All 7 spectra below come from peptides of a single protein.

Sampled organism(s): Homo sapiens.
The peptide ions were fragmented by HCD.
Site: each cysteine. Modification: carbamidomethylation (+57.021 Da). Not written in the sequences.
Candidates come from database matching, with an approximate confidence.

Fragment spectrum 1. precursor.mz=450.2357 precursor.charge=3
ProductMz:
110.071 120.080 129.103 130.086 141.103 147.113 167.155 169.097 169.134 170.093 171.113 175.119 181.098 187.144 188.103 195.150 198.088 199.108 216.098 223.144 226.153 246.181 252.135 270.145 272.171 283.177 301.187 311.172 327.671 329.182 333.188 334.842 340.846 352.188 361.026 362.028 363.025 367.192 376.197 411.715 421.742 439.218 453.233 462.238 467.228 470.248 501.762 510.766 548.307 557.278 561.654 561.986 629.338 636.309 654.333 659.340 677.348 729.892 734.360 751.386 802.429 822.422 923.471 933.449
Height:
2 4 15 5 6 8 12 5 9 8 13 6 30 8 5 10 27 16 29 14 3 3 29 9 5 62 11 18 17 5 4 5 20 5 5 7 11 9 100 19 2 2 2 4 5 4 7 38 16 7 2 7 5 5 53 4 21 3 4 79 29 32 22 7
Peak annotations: {"y7^2+": 376.20, "y7": 751.39, "y6": 654.33, "y10^2+": 510.77, "y8": 822.42, "internal PT-H2O": 181.10, "b3": 216.10, "internal PTA-H2O": 252.14, "b3-H2O": 198.09, "y9": 923.47, "y8^2+": 411.72, "b4-H2O": 311.17, "y6^2+": 327.67, "internal PT": 199.11, "internal PT-CO": 171.11, "a4": 301.19, "internal PTA": 270.15, "y7-H2O^2+": 367.19, "y10-H2O^2+": 501.76, "y5": 557.28, "internal AP-CO": 141.10, "y1": 175.12, "b4": 329.18, "internal AP": 169.10, "a3": 188.10, "y9^2+": 462.24, "y3": 333.19, "y4": 470.25, "y7-NH3": 734.36, "imm H": 110.07, "y9-H2O^2+": 453.23}
Candidate: GGTIPTAPPSHTGR
Certainty: 0.90

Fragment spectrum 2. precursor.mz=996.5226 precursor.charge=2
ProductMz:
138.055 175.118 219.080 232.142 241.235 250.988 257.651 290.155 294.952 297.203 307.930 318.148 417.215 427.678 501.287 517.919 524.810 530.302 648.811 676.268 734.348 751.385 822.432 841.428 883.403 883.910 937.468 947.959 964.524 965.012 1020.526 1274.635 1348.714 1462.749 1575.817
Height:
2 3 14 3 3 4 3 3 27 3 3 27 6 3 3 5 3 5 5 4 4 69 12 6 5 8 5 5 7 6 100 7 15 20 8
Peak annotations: {"y10": 1020.53, "y7": 751.39, "b3": 318.15, "y15": 1462.75, "y14": 1348.71, "b2": 219.08, "y8": 822.43, "y16": 1575.82, "y13-NH3": 1274.64, "p-CH4SO^2+": 964.52, "b4": 417.22, "b9-H2O": 841.43, "b5": 530.30, "y7-NH3": 734.35, "y2": 232.14, "a3": 290.16, "y1": 175.12}
Candidate: M(ox)AVVLNGGTIPTAPPSHTGR
Certainty: 0.99

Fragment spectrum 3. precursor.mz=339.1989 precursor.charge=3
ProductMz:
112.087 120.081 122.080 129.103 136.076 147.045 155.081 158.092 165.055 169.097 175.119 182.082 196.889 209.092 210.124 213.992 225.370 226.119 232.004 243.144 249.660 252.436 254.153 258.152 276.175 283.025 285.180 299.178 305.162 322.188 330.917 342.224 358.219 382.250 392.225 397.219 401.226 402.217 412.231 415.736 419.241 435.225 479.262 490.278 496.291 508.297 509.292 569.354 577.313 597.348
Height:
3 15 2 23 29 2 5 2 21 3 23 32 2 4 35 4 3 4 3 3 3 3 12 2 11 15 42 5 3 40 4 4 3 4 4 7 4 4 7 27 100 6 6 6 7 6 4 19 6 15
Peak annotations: {"y3": 419.24, "y2": 322.19, "y3^2+": 210.12, "y7^2+": 415.74, "y1": 175.12, "a6": 569.35, "b6": 597.35, "imm F": 120.08, "b8-H2O^2+": 412.23, "y4": 490.28, "y5": 577.31, "b5-H2O": 508.30, "b6^2+": 299.18, "b3": 342.22, "y3-NH3": 402.22, "y2-NH3": 305.16, "imm R-NH3": 112.09, "b2-NH3": 169.10, "y1-NH3": 158.09}
Candidate: GKRPSAPFR
Certainty: 0.99

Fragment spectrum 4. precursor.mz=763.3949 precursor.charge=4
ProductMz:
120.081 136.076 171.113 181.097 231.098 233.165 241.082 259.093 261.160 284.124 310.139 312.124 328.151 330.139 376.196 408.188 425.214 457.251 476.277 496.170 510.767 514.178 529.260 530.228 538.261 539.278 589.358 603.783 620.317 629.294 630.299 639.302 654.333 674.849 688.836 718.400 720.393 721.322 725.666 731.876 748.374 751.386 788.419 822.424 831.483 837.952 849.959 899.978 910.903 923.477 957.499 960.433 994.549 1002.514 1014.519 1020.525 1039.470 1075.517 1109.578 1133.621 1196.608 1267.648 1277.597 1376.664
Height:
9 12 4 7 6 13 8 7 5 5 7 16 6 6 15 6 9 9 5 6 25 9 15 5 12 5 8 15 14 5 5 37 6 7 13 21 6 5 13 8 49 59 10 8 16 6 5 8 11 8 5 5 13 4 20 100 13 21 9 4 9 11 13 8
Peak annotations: {"y10": 1020.53, "y7": 751.39, "b6": 748.37, "b11^2+": 639.30, "y10^2+": 510.77, "b9": 1075.52, "b10^2+": 603.78, "b9-H2O^2+": 529.26, "y7^2+": 376.20, "b5": 620.32, "b11": 1277.60, "b12^2+": 688.84, "b9^2+": 538.26, "imm Y": 136.08, "y16^2+": 788.42, "b4": 457.25, "y8": 822.42, "y15^2+": 731.88, "b12": 1376.66, "y9": 923.48, "internal PTE-H2O": 310.14, "y14^2+": 674.85, "internal TE": 231.10, "y6": 654.33, "y17^2+": 837.95, "internal NGGT": 330.14, "internal PTE": 328.15, "internal PTEMA": 530.23, "b11-H2O^2+": 630.30, "internal PTEMAV": 629.29, "y10-H2O": 1002.51, "internal AV": 171.11}
Candidate: RSNVYQPTEMAVVLNGGTIPTAPPSHTGR
Certainty: 0.99

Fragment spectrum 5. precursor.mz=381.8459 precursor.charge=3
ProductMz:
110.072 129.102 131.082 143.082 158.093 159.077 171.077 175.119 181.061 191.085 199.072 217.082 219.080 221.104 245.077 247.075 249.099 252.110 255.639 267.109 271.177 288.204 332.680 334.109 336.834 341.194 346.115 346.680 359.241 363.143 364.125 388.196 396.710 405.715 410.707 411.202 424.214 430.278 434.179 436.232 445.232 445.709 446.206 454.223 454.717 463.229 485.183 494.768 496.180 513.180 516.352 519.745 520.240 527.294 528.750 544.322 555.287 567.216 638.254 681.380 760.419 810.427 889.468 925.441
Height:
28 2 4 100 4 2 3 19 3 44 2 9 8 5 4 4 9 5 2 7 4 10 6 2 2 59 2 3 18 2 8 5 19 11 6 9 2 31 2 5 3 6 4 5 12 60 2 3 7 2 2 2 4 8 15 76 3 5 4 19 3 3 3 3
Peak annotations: {"internal AA": 143.08, "y5": 544.32, "y8^2+": 463.23, "y6^2+": 341.19, "a2": 191.09, "y4": 430.28, "imm H": 110.07, "y6": 681.38, "y1": 175.12, "y7-H2O^2+": 396.71, "y3": 359.24, "y9^2+": 528.75, "y8-NH3^2+": 454.72, "y7^2+": 405.72, "y2": 288.20, "internal EH-H2O": 249.10, "internal DE-CO": 217.08, "b2": 219.08, "y5-NH3": 527.29, "internal EH": 267.11, "internal DEHN": 496.18, "y6-NH3^2+": 332.68, "y8-H2O^2+": 454.22, "internal HN": 252.11, "y1-NH3": 158.09, "y2-NH3": 271.18, "y9-NH3^2+": 520.24, "internal DE": 245.08, "internal MD": 247.08, "y7": 810.43, "y9-H2O^2+": 519.75, "internal MDEH": 513.18, "b3": 334.11}
Candidate: SMDEHNAALR
Certainty: 0.99

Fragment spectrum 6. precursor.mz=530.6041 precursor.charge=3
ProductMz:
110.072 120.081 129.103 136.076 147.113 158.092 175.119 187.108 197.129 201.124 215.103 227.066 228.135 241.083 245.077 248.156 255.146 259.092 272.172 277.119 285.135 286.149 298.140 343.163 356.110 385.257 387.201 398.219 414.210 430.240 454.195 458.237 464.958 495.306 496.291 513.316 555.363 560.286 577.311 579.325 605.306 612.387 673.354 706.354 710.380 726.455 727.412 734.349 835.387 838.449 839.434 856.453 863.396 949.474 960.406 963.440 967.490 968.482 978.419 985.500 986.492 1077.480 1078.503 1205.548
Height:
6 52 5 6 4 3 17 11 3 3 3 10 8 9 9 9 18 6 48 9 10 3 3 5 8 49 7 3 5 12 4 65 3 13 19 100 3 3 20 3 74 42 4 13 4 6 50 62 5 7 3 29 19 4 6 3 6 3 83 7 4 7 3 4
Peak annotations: {"y4": 513.32, "b8": 978.42, "b5": 605.31, "b4": 458.24, "b6": 734.35, "imm F": 120.08, "y6": 727.41, "y3": 385.26, "y2": 272.17, "y5": 612.39, "y7": 856.45, "a5": 577.31, "y4-NH3": 496.29, "b7": 863.40, "y2-NH3": 255.15, "y1": 175.12, "y4-H2O": 495.31, "a6": 706.35, "a4": 430.24, "internal DV-CO": 187.11, "internal ED-H2O": 227.07, "internal EE-H2O": 241.08, "internal ED": 245.08, "internal FE": 277.12, "internal VQ": 228.14, "y7-H2O": 838.45, "b9": 1077.48, "b3": 387.20, "y8": 985.50, "b8-H2O": 960.41, "y8-H2O": 967.49, "internal EE": 259.09, "internal DVQ": 343.16, "y6-NH3": 710.38, "b10": 1205.55, "y1-NH3": 158.09, "y7-NH3": 839.43, "b2": 286.15, "internal DV": 215.10}
Candidate: RETAFEEDVQLPR
Certainty: 0.99

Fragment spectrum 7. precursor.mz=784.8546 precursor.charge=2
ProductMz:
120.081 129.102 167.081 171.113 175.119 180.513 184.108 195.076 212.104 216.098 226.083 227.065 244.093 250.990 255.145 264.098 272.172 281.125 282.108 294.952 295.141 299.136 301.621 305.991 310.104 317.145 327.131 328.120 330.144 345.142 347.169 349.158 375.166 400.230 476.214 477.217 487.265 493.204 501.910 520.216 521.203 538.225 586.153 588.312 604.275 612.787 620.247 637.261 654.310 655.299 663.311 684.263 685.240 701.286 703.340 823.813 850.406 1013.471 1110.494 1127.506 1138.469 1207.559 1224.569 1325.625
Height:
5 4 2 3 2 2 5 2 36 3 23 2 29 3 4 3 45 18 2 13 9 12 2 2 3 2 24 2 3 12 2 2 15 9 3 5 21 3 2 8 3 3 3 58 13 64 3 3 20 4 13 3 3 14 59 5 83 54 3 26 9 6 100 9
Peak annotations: {"y10": 1224.57, "y7": 850.41, "y10^2+": 612.79, "y6": 703.34, "y5": 588.31, "y8": 1013.47, "y2": 272.17, "internal PN": 212.10, "b2": 244.09, "y9": 1127.51, "b3-H2O": 327.13, "b2-H2O": 226.08, "y4": 487.27, "y11-H2O^2+": 654.31, "internal PNY": 375.17, "b6-H2O": 701.29, "y11^2+": 663.31, "y10-NH3^2+": 604.28, "b3": 345.14, "y3": 400.23, "y11": 1325.63, "imm F": 120.08, "internal PN-CO": 184.11, "y2-NH3": 255.15, "b5-H2O": 538.23, "y9-NH3": 1110.49, "a2": 216.10, "internal PNYFD": 637.26, "internal TPNY": 476.21, "b2-NH3": 227.07, "a3": 317.15, "y1": 175.12}
Candidate: ENTPNYFDTSQPR
Certainty: 0.99

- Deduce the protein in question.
  G-protein coupled receptor family C group 5 member B (GPRC5B, Q9NZH0).

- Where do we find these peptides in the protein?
  ENTPNYFDTSQPR (302-314), RETAFEEDVQLPR (316-328), SMDEHNAALR (337-346), GKRPSAPFR (364-372), RSNVYQPTEMAVVLNGGTIPTAPPSHTGR (372-400), MAVVLNGGTIPTAPPSHTGR (381-400), GGTIPTAPPSHTGR (387-400).

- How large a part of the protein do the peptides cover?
  The peptides cover 73 of the 403 residues, i.e. 18%.